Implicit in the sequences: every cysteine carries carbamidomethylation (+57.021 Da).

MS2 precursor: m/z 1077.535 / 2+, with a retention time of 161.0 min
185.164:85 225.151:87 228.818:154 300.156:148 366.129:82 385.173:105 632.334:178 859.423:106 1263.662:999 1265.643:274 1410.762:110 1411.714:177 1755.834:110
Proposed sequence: LADVSEEFPPFAVADMLFR
Match confidence: toss-up
Peak assignments: b3 300.156, y11++ 632.334, y11 1263.662, y15 1755.834

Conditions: Sample species: Caenorhabditis elegans. Recorded for this sample: material: whole animals, neuronal proteins labelled by TurboID; genotype: pkc-1(nj3) loss of function; pan-neuronal TurboID; time: young adult; extract: streptavidin-enriched proteins, total peptides. The digesting enzyme was trypsin. Fragmentation: HCD; instrument: Q Exactive HF.